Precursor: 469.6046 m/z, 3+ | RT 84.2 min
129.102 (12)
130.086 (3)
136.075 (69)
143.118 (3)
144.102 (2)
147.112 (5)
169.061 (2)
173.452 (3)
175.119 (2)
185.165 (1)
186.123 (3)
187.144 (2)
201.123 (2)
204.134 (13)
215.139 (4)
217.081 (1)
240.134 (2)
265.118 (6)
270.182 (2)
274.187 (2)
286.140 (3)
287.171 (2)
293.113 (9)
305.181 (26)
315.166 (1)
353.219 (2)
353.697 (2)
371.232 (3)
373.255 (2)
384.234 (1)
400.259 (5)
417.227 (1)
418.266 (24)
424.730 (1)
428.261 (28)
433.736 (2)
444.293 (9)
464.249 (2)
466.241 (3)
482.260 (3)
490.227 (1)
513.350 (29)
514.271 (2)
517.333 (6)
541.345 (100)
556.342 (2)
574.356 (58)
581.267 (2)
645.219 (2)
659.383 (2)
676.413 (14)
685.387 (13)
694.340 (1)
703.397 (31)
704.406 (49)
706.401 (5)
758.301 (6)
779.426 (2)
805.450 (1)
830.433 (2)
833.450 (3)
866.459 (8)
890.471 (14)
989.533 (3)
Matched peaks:
- 147.11: y1
- 204.13: y2
- 305.18: y3
- 418.27: y4
- 517.33: y5
- 574.36: y6
- 703.40: y7
- 866.46: y8
- 433.74: y8^2
- 186.12: b3^2
- 428.26: b4
- 541.35: b5
- 704.41: b6
- 833.45: b7
- 417.23: b7^2
- 890.47: b8
- 989.53: b9
- 129.10: y1-H2O
- 130.09: y1-NH3
- 287.17: y3-H2O
- 400.26: y4-H2O
- 201.12: y4-NH3^2
- 556.34: y6-H2O
- 685.39: y7-H2O
- 424.73: y8-H2O^2
- 513.35: a5
- 676.41: a6
- 805.45: a7
- 187.14: int(IT-CO)
- 215.14: int(IT)
- 265.12: int(YE-CO)
- 270.18: int(GVL)
- 286.14: int(EGV)
- 293.11: int(YE)
- 136.08: immonium Y
Best hit: RITGLYEGVLTGK (0.99)
Calculated mass: 1405.7929 Da
Backbone bonds with an ion: 10 of 12
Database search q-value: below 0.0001
Measured neutral mass: 1405.792 Da
Order taken from the database: R1-T3

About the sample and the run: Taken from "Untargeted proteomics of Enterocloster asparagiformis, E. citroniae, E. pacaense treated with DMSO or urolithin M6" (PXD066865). Conditions of this sample: material: cell lysate; treatment: vehicle (DMSO); time: 4 h. Proteins were cut into peptides with trypsin. Instrument of acquisition: Orbitrap Fusion.